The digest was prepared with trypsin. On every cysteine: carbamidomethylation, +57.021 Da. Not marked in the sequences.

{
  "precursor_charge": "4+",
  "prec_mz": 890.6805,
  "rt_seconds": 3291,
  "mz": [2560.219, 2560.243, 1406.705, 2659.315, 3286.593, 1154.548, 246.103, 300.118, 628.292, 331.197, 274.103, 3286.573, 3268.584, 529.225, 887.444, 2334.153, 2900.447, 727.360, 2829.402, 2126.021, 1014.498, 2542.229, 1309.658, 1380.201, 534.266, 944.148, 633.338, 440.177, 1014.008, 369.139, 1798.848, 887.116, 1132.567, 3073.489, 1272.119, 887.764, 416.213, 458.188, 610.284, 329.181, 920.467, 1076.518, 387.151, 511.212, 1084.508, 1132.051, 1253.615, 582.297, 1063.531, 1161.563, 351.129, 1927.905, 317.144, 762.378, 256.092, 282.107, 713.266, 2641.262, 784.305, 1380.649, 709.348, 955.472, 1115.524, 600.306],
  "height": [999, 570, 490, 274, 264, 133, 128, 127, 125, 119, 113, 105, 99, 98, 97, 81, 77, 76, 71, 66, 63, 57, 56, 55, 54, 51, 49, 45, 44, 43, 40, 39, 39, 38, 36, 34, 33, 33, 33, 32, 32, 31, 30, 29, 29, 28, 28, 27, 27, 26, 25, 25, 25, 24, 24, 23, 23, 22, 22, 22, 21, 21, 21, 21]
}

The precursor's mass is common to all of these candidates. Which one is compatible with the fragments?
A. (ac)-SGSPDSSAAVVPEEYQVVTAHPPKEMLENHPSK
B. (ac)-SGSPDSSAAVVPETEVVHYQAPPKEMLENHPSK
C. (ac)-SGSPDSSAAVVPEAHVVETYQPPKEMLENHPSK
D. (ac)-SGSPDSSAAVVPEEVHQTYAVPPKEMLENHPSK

C = (ac)-SGSPDSSAAVVPEAHVVETYQPPKEMLENHPSK. Matching the b and y ions to the spectrum gives 14 for A, 14 for B, 22 for C and 14 for D.

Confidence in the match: 0.98
Assignments: 2560.243 is y(22), 1406.705 is y(12), 2659.315 is y(23), 3286.593 is y(30), 300.118 is int. SPD, 331.197 is y(3), 274.103 is b(3), 3268.584 is y(30)-H2O, 529.225 is int. PDSSAA, 887.444 is y(23)(3+) 13C, 2334.153 is y(20), 2900.447 is y(26), 2829.402 is y(25), 2126.021 is y(18), 2542.229 is y(22)-H2O, 1309.658 is y(11), 534.266 is int. PEAHV, 633.338 is int. PEAHVV, 1014.008 is y(17)(2+), 1798.848 is y(15), 887.116 is y(23)(3+), 1272.119 is y(22)-NH3(2+), 458.188 is int. PDSSA, 329.181 is int. SAAV, 387.151 is int. SPDS, 1084.508 is y(9), 1132.051 is y(19)(2+), 582.297 is y(5), 1063.531 is y(18)(2+), 1927.905 is y(16), 317.144 is int. SSAA, 256.092 is b(3)-H2O, 282.107 is int. SPD-H2O, 713.266 is b(8)-H2O, 2641.262 is y(23)-H2O, 784.305 is b(9)-H2O, 709.348 is y(18)(3+), 955.472 is y(8), 600.306 is y(15)(3+)